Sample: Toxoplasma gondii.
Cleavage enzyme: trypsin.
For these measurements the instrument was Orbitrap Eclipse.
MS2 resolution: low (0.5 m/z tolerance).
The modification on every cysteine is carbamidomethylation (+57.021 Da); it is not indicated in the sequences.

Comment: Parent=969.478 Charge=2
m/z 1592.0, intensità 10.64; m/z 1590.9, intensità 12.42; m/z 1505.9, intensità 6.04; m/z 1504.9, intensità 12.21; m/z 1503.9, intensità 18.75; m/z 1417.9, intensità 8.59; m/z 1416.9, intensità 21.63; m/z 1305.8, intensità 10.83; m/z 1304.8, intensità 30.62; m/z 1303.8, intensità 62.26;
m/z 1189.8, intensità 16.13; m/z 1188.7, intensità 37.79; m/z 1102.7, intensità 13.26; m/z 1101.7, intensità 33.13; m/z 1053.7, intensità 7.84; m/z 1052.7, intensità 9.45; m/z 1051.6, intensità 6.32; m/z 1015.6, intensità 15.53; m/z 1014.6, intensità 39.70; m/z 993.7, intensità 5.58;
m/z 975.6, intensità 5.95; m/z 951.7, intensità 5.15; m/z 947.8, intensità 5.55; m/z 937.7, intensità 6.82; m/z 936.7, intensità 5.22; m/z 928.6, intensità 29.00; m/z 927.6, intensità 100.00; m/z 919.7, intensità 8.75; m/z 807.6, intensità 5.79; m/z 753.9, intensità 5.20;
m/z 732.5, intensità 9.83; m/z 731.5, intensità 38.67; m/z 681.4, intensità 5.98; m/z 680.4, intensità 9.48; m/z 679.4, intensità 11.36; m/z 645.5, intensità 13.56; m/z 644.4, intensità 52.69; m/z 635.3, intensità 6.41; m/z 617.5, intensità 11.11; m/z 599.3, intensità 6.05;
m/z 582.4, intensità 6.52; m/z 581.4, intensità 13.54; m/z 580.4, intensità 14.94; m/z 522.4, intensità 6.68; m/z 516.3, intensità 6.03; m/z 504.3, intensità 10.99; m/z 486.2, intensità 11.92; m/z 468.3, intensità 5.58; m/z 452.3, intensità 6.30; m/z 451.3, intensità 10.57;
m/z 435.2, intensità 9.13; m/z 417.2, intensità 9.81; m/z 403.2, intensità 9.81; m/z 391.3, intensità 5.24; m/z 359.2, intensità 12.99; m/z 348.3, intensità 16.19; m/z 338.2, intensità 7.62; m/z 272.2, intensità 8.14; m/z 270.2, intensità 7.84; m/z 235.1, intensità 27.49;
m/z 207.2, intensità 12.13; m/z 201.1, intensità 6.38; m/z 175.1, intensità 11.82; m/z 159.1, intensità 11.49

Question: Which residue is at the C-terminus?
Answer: Arginine (R)

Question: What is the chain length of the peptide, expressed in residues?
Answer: Peptide length = 19 residues.

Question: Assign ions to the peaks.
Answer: y1 at 175.1; y2 at 272.2; y3 at 359.2; y6 at 644.4; y7 at 731.5; y9 at 927.6; y10 at 1014.6; y11 at 1101.7; y12 at 1188.7; y13 at 1303.8; y14 at 1416.9; y15 at 1503.9; y16 at 1590.9; b2 at 235.1; b3 at 348.3; b4 at 435.2; b5 at 522.4; b6 at 635.3; b4-18 at 417.2; b5-18 at 504.3; b6-18 at 617.5; b10-18 at 993.7; a2 at 207.2; y6 13C at 645.5; y9 13C at 928.6; y10 13C at 1015.6; y11 13C at 1102.7; y12 13C at 1189.8; y13 13C at 1304.8; y14 13C at 1417.9; y15 13C at 1504.9; y16 13C at 1592.0

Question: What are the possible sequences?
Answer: SFLSSLDSSSPVSPSTSPR
Confidence: 0.99

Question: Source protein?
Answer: Uncharacterized protein (TGME49_249325, A0A125YK10), residues 102 to 120.